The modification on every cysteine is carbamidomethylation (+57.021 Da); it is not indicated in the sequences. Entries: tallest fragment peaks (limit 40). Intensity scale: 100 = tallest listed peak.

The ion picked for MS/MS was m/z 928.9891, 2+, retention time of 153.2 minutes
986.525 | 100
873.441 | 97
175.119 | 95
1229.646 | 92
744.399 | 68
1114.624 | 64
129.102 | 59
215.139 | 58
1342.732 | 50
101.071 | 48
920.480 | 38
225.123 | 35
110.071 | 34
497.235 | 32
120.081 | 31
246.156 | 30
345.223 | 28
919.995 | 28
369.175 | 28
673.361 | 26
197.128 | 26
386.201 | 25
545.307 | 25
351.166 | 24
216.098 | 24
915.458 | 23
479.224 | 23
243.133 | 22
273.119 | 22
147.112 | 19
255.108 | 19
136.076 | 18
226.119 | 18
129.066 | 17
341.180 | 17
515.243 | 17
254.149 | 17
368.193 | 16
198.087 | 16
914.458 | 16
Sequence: ELGSQLDKLEAQAEVAR
Reliability: 99%
Mods: none; Molecular formula: C78H133N23O29; Calculated monoisotopic mass: 1855.9640 Da; Mass error: -0.2 ppm; Backbone bonds with an ion: 12 of 16; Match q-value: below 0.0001; Protein: Chromosome partition protein Smc (smc, A0ABR4RM07); Residues: 251-267; Neutral mass: 1855.964 Da
Matched peaks: immonium Q (101.07) | y1 (175.12) | int. SQ-H2O (198.09) | a2 (215.14) | int. SQ (216.10) | b2-H2O (225.12) | b2 (243.13) | y2 (246.16) | int. GSQ-H2O (255.11) | int. GSQ (273.12) | y3 (345.22) | b4-H2O (369.18) | int. LGSQ (386.20) | b5-H2O (497.24) | b5 (515.24) | y5 (545.31) | y6 (673.36) | y7 (744.40) | y8 (873.44) | precursor-NH3++ (920.48) | y9 (986.53) | y10 (1114.62) | y11 (1229.65) | y12 (1342.73)

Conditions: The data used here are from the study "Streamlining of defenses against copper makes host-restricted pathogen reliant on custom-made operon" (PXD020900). Derived from Bordetella bronchiseptica. Conditions of this sample: material: cells; medium: Stainer-Scholte medium. Proteolysis was carried out with trypsin. Mass spectrometer: Q Exactive.